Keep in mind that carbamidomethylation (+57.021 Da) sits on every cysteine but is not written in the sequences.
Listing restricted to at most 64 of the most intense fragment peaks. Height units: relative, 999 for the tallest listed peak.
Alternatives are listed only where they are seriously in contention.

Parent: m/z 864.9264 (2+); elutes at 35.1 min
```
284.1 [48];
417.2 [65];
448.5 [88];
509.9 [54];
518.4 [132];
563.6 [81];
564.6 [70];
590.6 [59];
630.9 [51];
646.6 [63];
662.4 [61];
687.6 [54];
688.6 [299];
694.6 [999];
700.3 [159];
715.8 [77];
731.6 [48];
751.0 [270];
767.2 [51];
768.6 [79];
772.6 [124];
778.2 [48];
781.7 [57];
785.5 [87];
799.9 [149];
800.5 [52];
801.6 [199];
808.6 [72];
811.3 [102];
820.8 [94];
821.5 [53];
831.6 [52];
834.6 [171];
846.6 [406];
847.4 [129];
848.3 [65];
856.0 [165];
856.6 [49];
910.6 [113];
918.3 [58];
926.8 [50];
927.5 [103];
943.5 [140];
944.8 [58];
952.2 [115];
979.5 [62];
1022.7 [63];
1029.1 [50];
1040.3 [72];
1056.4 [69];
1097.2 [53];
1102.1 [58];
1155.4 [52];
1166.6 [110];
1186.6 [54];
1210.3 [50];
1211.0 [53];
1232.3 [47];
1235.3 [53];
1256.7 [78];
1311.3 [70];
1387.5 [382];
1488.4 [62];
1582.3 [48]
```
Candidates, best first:
1. VEIPADWANAVDTEAK | 99%
Calculated monoisotopic mass: 1727.8366 Da
Precursor mass error: +0.9 ppm
Intensity explained: 32%
From protein: Pyruvate:ferredoxin oxidoreductase (nifJ_3, A0A136WEC6)
Species: Anaerotignum neopropionicum
Neutral mass: 1727.838 Da
Residues the ladder does not order: V1-E2, P4-W7, A8-A10, T13-K16
Fragment matches: 448.5: y4, 662.4: y6, 694.6: y13++, 751.0: y14++, 811.3: b7, 856.0: precursor-H2O++, 979.5: b9-NH3, 1166.6: b11, 1387.5: y13

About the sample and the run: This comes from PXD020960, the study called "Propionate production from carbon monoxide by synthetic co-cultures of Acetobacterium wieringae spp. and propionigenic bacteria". The study's record names Acetobacterium wieringae and Anaerotignum neopropionicum DSM 3847. The study asks how a synthetic co-culture of the carboxydotrophic acetogen Acetobacterium wieringae strain JM and the propionigenic Anaerotignum neopropionicum converts carbon monoxide into propionate. Co-cultures grown on CO with acetate were sampled for proteomics at the acetogenic phase (day 4) and at later propionigenic phases (days 11 and 15); gel lanes were cut into slices and measured separately. Conditions of this sample: strain: Acetobacterium wieringae strain JM + Anaerotignum neopropionicum DSM 3847; material: cell pellet; treatment: carbon monoxide with 20 mM acetate; medium: basal medium with 1 mM formate, 0.1 g/L yeast extract, 20 mM acetate, CO/N2/CO2 (50:30:20) headspace; time: day 4; extract: SDS lysate, in-gel trypsin digest; fraction: gel slice 1. The digestion used trypsin. The spectra come from LTQ Orbitrap, and fragmentation was by CID. Fragments were measured at unit resolution, so match them within 0.5 m/z.